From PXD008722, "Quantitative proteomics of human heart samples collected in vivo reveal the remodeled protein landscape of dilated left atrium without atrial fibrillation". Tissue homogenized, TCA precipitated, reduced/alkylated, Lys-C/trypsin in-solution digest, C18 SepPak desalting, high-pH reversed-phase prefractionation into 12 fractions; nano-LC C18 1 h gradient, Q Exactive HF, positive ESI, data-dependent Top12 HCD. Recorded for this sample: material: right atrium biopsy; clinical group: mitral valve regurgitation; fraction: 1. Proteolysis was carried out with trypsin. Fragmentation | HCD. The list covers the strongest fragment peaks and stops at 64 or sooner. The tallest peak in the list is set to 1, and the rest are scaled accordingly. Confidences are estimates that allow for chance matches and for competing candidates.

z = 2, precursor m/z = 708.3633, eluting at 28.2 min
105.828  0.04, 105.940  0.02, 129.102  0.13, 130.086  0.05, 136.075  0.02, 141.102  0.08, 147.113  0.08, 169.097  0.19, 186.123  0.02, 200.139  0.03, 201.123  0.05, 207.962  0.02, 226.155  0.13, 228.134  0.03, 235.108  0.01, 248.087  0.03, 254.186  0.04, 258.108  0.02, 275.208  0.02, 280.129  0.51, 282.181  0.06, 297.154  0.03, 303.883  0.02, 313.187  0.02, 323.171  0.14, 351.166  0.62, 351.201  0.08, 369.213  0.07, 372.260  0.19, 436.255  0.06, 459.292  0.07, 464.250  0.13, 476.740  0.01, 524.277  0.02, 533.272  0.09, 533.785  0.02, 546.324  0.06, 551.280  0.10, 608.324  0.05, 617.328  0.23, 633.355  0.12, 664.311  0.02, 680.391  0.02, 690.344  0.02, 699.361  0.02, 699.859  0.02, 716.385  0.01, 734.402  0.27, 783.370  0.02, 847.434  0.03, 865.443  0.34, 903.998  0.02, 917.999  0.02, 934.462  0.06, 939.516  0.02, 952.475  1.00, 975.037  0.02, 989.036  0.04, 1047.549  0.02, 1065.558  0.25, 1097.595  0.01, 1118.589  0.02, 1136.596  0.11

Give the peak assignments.
129.102 (y1-H2O+), 130.086 (y1-NH3+), 141.102 (int. AP-CO), 147.113 (y1+), 169.097 (int. AP), 201.123 (int. LS), 226.155 (int. PK), 275.208 (y2+), 280.129 (b3+), 282.181 (int. PAL), 313.187 (int. SPK), 323.171 (a4+), 351.166 (b4+), 369.213 (int. PALS), 372.260 (y3+), 436.255 (a5+), 459.292 (y4+), 464.250 (b5+), 476.740 (y9++), 524.277 (y10-H2O++), 533.272 (b6-H2O+), 546.324 (y5+), 551.280 (b6+), 608.324 (y12-H2O++), 617.328 (y12++), 633.355 (y6+), 664.311 (b7-H2O+), 699.361 (p-H2O++), 699.859 (p-H2O++ isotope), 716.385 (y7-H2O+), 734.402 (y7+), 783.370 (b8+), 847.434 (y8-H2O+), 865.443 (y8+), 934.462 (y9-H2O+), 952.475 (y9+), 1047.549 (y10-H2O+), 1065.558 (y10+), 1118.589 (y11-H2O+), 1136.596 (y11+)

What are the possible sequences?
[Gln->pyro-Glu]-QAPALSMTSSSPKK, probability 0.99

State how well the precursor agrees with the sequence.
Error in ppm: -0.4 (calculated m/z 708.3636).

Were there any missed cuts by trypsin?
1 left uncut: after K13.